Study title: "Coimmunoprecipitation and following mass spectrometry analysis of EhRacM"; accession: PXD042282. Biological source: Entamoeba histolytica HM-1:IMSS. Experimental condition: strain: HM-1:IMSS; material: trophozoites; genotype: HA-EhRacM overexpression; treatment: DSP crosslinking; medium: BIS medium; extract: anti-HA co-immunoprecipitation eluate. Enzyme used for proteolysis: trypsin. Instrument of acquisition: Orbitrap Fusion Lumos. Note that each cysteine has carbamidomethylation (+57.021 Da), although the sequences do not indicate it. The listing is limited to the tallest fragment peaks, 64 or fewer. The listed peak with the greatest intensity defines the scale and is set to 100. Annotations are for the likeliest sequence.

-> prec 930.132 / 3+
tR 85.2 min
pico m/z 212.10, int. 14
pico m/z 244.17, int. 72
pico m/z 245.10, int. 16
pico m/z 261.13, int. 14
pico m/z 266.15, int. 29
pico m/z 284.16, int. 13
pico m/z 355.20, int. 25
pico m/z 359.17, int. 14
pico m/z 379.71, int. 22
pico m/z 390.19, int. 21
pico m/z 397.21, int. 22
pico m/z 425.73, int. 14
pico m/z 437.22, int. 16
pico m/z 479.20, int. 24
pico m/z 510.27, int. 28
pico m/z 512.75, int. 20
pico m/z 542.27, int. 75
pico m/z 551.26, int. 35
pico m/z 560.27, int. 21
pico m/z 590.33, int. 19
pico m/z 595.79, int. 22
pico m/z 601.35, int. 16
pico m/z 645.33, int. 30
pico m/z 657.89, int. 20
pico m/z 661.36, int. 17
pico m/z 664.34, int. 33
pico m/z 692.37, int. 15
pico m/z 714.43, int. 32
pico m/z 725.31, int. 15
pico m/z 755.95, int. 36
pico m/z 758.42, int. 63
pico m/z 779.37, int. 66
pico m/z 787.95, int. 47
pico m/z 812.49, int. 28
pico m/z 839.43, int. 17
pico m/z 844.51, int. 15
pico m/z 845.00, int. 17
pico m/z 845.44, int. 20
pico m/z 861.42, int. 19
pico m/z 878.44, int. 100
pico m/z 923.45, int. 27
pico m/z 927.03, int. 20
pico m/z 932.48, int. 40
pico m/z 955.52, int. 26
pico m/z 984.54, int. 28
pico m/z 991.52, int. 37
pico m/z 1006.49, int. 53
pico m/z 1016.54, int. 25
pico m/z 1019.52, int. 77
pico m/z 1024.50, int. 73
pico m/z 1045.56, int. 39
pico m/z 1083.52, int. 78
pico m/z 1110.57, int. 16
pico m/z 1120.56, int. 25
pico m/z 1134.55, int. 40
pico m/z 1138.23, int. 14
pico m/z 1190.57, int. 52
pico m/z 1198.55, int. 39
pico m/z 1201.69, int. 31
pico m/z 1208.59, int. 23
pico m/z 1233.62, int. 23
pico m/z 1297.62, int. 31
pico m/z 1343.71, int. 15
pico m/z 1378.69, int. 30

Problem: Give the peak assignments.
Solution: y2 +PK at 244.17 | y6 at 692.37 | y7 +F at 839.43 | y9 +PM(ox) at 1083.52 | y9++ at 542.27 | y10 +D at 1198.55 | y11 +V at 1297.62 | b2 +YP at 261.13 | b5 +LAD at 560.27 | b8 +YSL at 923.45 | b9 +T at 1024.50 | b11 +PS at 1208.59 | b13 +VA at 1378.69 | y9-CH4SO at 1019.52 | y9-CH4SO++ at 510.27 | y10-CH4SO at 1134.55 | y11-CH4SO at 1233.62 | b9-H2O at 1006.49 | b11-H2O at 1190.57 | internal-PSV-H2O at 266.15 | internal-PSV at 284.16 | internal-PSVA at 355.20 | internal-PLAD at 397.21

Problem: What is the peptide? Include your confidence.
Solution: {"YPLADYSLTPSVAIVDPM(ox)FTM(ox)SLPK": "almost certain, 99%"}

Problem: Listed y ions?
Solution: y2, y6, y7, y9, y10 and y11.